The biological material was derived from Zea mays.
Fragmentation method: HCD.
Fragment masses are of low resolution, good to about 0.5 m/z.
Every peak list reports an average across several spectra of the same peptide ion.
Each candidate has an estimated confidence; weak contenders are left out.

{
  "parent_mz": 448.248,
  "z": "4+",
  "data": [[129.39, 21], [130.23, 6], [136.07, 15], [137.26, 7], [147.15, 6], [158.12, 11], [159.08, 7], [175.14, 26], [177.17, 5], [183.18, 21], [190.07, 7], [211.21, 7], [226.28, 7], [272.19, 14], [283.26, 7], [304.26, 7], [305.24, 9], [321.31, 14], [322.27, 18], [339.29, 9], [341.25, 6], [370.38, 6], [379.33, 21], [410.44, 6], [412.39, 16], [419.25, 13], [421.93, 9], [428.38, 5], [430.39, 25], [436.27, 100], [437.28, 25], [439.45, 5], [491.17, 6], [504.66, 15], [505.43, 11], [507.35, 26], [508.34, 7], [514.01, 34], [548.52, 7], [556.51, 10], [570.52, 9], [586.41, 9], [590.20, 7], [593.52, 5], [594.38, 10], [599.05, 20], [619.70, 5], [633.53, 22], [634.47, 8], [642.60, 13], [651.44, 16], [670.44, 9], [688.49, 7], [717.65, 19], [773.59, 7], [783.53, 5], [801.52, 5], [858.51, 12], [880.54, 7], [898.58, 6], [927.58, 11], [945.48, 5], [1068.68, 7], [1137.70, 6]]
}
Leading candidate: KPLPSRYPSLGSAGGFR (confident)
Matched intensity: 58%
Order not fixed by the main ion series: K1-P2, P4-R6, P8-S9
Fragment ions: 175.14 y1, 322.27 y2, 379.33 y3, 436.27 y4, 507.35 y5, 594.38 y6, 651.44 y7, 556.51 y11(2+), 226.28 b2, 339.29 b3, 421.93 b7(2+), 514.01 b9(2+), 570.52 b10(2+), 599.05 b11(2+), 642.60 b12(2+), 158.12 y1-NH3, 304.26 y2-H2O, 305.24 y2-NH3, 717.65 y14-H2O(2+), 321.31 b3-H2O, 633.53 b12-H2O(2+), 419.25 y4-NH3 or b4-NH3, 136.07 imm. Y, 437.28 y4 iso1, 508.34 y5 iso1